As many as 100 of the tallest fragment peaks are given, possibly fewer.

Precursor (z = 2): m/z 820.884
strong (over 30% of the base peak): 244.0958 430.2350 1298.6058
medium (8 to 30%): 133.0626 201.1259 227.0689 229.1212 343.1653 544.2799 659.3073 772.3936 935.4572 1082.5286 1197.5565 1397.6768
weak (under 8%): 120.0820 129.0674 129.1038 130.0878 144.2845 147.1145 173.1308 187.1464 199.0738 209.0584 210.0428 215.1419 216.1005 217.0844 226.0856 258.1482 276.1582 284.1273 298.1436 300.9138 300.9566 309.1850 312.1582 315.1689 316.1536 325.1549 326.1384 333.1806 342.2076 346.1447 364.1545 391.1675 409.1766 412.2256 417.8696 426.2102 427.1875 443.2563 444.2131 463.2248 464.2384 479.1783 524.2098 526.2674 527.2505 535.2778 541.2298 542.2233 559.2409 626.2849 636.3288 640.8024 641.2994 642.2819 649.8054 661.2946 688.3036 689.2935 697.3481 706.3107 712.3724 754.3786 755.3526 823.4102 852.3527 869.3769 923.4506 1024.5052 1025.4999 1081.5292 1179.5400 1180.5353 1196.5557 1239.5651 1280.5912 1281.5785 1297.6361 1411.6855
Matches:
1. DQVTDFYLDNPGEK | confident, 99%
PTMs: none
Matched intensity: 81%
Cleavages seen: 12 of 13
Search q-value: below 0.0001
Measured neutral mass: 1639.753 Da
Order not shown by the fragments: D1-Q2
Ion assignments: y(1) (147.1145) | y(2) (276.1582) | y(3) (333.1806) | y(4) (430.2350) | y(5) (544.2799) | y(6) (659.3073) | y(7) (772.3936) | y(8) (935.4572) | y(9) (1082.5286) | y(10) (1197.5565) | y(11) (1298.6058) | y(11)²⁺ (649.8054) | y(12) (1397.6768) | b(2) (244.0958) | b(3) (343.1653) | b(4) (444.2131) | b(5) (559.2409) | b(6) (706.3107) | b(7) (869.3769) | y(1)-H2O (129.1038) | y(1)-NH3 (130.0878) | y(2)-H2O (258.1482) | y(3)-NH3 (316.1536) | y(4)-H2O (412.2256) | y(5)-H2O (526.2674) | y(5)-NH3 (527.2505) | y(6)-H2O (641.2994) | y(6)-NH3 (642.2819) | y(7)-H2O (754.3786) | y(10)-H2O (1179.5400) | y(10)-NH3 (1180.5353) | y(11)-H2O (1280.5912) | y(11)-NH3 (1281.5785) | y(11)-H2O²⁺ (640.8024) | b(2)-H2O (226.0856) | b(2)-NH3 (227.0689) | b(3)-H2O (325.1549) | b(3)-NH3 (326.1384) | b(4)-NH3 (427.1875) | b(5)-H2O (541.2298) | b(6)-H2O (688.3036) | b(7)-NH3 (852.3527) | a(2) (216.1005) | a(3) (315.1689) | int(VT-CO) (173.1308) | int(TD-H2O) (199.0738) | int(VT) (201.1259) | int(TD) (217.0844) | int(PGE) (284.1273) | int(TDF-H2O) (346.1447) | int(TDF) (364.1545) | int(VTDF) (463.2248) | immonium F (120.0820)
Likely co-fragmented peptide: DILTNGTTWTASTEK, charge 2, m/z 819.42; its peaks: b(2) (229.1212) | b(3) (342.2076) | b(4) (443.2563) | y(4) (464.2384) | y(5) (535.2778) | y(6) (636.3288) | y(9) (1024.5052) | y(10) (1081.5292)

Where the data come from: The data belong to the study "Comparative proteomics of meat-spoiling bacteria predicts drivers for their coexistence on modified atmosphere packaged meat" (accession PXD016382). Sample details: material: bacterial cells; medium: meat simulation medium; time: exponential growth phase. The digesting enzyme was trypsin. MS/MS on Q Exactive HF-X, fragmentation by HCD.